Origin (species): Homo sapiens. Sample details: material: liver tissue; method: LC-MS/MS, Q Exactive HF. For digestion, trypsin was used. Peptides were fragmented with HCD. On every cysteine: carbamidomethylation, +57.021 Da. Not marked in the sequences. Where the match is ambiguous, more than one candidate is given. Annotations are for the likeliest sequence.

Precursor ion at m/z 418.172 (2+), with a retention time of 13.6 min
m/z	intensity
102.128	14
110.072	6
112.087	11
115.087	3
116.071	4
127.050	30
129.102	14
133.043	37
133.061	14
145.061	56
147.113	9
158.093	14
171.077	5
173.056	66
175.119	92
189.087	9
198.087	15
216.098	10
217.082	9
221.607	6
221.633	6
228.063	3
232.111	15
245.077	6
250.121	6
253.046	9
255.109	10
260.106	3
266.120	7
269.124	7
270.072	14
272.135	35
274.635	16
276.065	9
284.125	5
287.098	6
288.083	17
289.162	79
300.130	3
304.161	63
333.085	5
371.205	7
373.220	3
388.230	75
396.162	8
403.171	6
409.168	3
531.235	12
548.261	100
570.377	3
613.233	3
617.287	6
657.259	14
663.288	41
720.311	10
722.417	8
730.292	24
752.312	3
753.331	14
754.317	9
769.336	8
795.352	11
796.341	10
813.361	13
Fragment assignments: 112.09 = imm(R-NH3), 133.04 = imm(C(cam)), 145.06 = a2, 158.09 = y1-NH3, 173.06 = b2, 175.12 = y1, 232.11 = internal-CV-CO, 260.11 = internal-CV, 266.12 = y4-NH3++, 270.07 = b3-H2O, 272.14 = y2-NH3, 274.64 = y4++, 276.07 = internal-DC, 288.08 = b3, 289.16 = y2, 333.09 = internal-GDC, 371.21 = y3-NH3, 388.23 = y3, 409.17 = precursor-H2O++, 531.24 = y4-NH3, 548.26 = y4, 663.29 = y5, 720.31 = y6
Best hit: DGDCVNR (prob. 0.99)
PTMs: only the fixed ones | Calculated mass: 834.3290 Da | Matched intensity: 64% | Protein match: Mevalonate kinase (MVK, Q03426) | Protein positions: 170-176 | Neutral mass: 834.329 Da | Residues whose order the peaks leave open: none